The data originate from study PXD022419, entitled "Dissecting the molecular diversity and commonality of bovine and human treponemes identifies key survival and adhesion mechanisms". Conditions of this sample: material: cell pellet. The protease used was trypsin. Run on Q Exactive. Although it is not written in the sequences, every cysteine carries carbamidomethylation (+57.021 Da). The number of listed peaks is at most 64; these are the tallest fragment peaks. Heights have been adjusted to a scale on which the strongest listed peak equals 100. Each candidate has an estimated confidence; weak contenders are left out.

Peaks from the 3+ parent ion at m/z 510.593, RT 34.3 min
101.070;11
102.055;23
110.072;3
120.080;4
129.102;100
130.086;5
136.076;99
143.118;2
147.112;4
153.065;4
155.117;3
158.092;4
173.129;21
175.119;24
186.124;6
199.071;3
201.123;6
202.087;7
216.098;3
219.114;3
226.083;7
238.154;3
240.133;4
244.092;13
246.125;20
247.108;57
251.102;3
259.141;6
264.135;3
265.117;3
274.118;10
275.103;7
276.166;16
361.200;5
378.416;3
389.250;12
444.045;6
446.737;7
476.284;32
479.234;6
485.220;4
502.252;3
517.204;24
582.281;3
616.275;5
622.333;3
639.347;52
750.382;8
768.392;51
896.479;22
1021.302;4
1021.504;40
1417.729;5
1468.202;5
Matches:
1. QYENVKEYSLTR	almost certain, 99%
Mods: none | Formula: C67H104N18O23 | Monoisotopic mass: 1528.7522 Da | Share of listed intensity explained: 60% | Bonds covered: 7 of 11 | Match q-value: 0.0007 | From protein: Bacterial extracellular solute-binding protein, family 7 (FUT82_13075, A0A0B7GRG4)
Peaks accounted for:
136.076 imm(Y)
639.347 y5
768.392 y6
476.284 y4
517.204 b4-H2O
175.119 y1
102.055 imm(E)
896.479 y7
173.129 int SL-CO
276.166 y2
244.092 int EN
389.250 y3
101.070 a1
274.118 b2-H2O
750.382 y6-H2O
226.083 int EN-H2O
275.103 b2-NH3
259.141 y2-NH3
201.123 int SL
186.124 y3-H2O^2+
616.275 b5-H2O
158.092 y1-NH3
264.135 a2
216.098 int EN-CO
251.102 int YS